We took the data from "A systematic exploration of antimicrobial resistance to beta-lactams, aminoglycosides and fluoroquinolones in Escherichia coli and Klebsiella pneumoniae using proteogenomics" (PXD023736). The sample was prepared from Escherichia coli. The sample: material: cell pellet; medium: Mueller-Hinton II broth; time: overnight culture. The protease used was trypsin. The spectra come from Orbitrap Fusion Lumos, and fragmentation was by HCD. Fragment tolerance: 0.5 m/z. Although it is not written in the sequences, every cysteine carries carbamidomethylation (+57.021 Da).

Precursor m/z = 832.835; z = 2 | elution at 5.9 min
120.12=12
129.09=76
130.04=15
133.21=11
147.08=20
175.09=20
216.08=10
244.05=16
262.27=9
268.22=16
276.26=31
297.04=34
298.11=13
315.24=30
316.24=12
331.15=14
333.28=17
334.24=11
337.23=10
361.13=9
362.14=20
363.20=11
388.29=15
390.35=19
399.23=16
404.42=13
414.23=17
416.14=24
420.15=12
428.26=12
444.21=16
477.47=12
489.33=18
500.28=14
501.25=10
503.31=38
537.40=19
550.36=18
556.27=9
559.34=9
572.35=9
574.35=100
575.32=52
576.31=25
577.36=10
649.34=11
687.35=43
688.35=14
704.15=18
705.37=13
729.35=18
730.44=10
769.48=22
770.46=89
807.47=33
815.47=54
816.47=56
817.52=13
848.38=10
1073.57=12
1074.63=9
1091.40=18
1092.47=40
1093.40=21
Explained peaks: 147.08: y1, 420.15: y3, 477.47: y4, 574.35: y5, 1073.57: y9, 244.05: b2, 729.35: b6, 1091.40: b9, 129.09: y1-H2O, 556.27: y5-H2O, 444.21: b4-NH3, 216.08: a2, 537.40: y9²⁺ or b9-H2O²⁺, 730.44: b6+i, 1074.63: y9+i
Peptide call: KDGCMHCSDPGCLK
Confidence: confident
Chemical formula: C64H105N21O23S4
Bonds covered: 7 of 13
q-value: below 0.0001
Protein: Formate dehydrogenase-O iron-sulfur subunit (fdoH, P0AAJ5)
Location: 97-110
Species: Escherichia coli
Measured neutral mass: 1663.655 Da